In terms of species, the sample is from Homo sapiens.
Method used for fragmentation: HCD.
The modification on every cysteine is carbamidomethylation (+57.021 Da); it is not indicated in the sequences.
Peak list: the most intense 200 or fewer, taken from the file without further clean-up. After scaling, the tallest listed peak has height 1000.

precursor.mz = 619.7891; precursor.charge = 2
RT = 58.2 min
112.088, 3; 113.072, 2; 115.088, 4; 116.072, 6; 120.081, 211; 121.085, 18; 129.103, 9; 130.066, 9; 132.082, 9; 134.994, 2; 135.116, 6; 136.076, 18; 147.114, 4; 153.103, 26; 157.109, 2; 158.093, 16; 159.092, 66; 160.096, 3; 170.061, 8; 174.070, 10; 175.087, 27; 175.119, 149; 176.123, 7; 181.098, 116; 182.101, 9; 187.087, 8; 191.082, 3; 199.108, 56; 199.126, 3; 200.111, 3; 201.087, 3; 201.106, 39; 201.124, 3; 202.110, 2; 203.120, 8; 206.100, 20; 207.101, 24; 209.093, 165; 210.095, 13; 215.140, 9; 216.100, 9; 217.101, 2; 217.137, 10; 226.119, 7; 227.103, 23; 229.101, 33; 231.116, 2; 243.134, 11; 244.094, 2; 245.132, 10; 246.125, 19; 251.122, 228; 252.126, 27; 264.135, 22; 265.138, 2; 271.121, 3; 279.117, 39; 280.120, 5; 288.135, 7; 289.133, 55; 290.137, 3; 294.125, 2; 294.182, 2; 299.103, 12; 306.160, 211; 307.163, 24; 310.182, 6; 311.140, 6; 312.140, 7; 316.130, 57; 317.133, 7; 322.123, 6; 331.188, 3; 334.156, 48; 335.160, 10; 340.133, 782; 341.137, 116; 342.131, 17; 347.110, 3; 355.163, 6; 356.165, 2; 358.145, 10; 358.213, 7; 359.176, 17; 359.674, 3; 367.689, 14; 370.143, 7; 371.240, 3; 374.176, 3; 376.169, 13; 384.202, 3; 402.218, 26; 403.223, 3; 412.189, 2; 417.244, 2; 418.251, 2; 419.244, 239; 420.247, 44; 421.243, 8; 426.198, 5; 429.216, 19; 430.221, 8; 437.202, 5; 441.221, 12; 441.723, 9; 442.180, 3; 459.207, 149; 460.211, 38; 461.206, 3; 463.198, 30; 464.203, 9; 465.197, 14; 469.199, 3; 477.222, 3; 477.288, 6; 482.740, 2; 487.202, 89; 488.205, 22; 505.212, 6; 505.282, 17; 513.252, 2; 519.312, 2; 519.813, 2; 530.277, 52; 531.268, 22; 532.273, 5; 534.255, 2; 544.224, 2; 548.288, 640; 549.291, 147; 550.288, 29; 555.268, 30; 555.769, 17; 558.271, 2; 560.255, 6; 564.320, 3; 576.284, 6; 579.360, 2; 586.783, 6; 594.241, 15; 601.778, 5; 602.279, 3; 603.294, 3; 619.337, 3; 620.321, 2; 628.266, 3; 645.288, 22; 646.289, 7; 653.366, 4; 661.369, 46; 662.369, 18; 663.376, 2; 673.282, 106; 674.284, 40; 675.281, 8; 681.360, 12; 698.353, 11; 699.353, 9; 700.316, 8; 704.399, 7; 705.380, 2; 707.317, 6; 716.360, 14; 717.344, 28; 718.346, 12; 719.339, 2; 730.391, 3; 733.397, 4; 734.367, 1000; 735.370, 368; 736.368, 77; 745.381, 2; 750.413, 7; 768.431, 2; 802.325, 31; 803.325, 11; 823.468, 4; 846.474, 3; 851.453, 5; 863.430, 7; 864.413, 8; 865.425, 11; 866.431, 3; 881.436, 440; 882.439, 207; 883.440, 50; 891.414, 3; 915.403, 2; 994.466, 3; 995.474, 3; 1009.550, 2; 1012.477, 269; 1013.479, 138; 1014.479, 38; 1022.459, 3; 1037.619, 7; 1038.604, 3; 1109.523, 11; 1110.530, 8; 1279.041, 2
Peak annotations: y1 +R (175.119), y2 +M (306.160), y3 +I (419.244), y4 +E (548.288), y5 +W (734.367), y5 2+ (367.689), y6 +F (881.436), y6 2+ (441.221), y7 +M (1012.477), y8 +P (1109.523), y8 2+ (555.268), b2 +EP (227.103), b3 +M (358.145), b4 +F (505.212), y1-H2O (157.109), y1-NH3 (158.093), y2-NH3 (289.133), y3-NH3 (402.218), y4-H2O (530.277), y5-H2O (716.360), y5-NH3 (717.344), y5-NH3 2+ (359.176), y6-H2O (863.430), y6-NH3 (864.413), y7-H2O (994.466), b2-H2O (209.093), b3-H2O (340.133), b4-H2O (487.202), b5-H2O (673.282), b6-H2O (802.325), b7-H2O (915.403), a2 (199.108), a4 (477.222), internal-PM-CO (201.106), internal-EI-CO (215.140), internal-IM-CO (217.137), internal-PM (229.101), internal-EI (243.134), internal-IM (245.132), internal-MF-CO (251.122), internal-MF (279.117), internal-WE-CO (288.135), internal-WE (316.130), internal-FW (334.156), internal-EIM-H2O (356.165), internal-EIM (374.176), internal-PMF (376.169), internal-WEI (429.216), internal-FWE (463.198), internal-MFW (465.197), internal-WEIM (560.255), internal-FWEI (576.284), internal-MFWE (594.241), immonium R-NH3 (112.088), immonium F (120.081), immonium W (159.092), immonium F isotope (121.085), immonium W isotope (160.096), y1 isotope (176.123), a2 isotope (200.111), internal-PM-CO isotope (202.110), b2-H2O isotope (210.095), internal-MF-CO isotope (252.126), internal-MF isotope (280.120), y2-NH3 isotope (290.137), y2 isotope (307.163), internal-WE isotope (317.133), internal-FW isotope (335.160), b3-H2O isotope (341.137), y3-NH3 isotope (403.223), y3 isotope (420.247), internal-WEI isotope (430.221), y6 2+ isotope (441.723), internal-FWE isotope (464.203), b4-H2O isotope (488.205), y4 isotope (549.291), y8 2+ isotope (555.769), b5-H2O isotope (674.284), y5-NH3 isotope (718.346), y5 isotope (735.370), y5 2nd isotope (736.368), b6-H2O isotope (803.325), y6 isotope (882.439), y6 2nd isotope (883.440), y7-H2O isotope (995.474), y7 isotope (1013.479), y7 2nd isotope (1014.479), y8 isotope (1110.530)
Assignment: EPMFWEIMR
Confidence: high, 99%
Other possibilities: n/a
PTMs: none | Calculated mass: 1237.5624 Da | Matched intensity: 86% | Bond coverage: 8 of 8 | Protein: Guanine nucleotide exchange factor for Rab-3A (RAB3IL1, Q8TBN0) | Precursor neutral mass: 1237.564 Da